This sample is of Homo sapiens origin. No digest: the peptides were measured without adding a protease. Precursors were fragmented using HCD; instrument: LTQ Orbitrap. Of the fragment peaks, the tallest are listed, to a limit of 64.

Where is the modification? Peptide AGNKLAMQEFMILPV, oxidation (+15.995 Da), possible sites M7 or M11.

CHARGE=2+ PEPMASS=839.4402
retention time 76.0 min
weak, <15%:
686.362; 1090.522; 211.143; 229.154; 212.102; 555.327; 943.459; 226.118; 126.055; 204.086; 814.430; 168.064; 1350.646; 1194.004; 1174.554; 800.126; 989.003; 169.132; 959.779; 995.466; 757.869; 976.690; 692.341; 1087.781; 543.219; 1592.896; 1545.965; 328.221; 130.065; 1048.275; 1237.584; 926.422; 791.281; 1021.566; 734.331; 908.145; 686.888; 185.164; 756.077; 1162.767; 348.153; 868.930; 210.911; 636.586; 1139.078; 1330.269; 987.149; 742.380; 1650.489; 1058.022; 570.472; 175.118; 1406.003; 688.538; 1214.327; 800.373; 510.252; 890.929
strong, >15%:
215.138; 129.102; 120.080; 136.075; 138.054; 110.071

The modification resides on M11; written in full, AGNKLAMQEFM[Oxidation]ILPV. Take b7 at 686.362, b9 at 943.459 and b10 at 1090.522: this evidence fits M11 and not M7.

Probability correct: 99%
Matched peaks: 215.138 (y2); 328.221 (y3); 555.327 (b6); 686.362 (b7); 814.430 (b8); 943.459 (b9); 1090.522 (b10); 1237.584 (b11); 1350.646 (b12); 926.422 (b9-NH3); 120.080 (imm. F)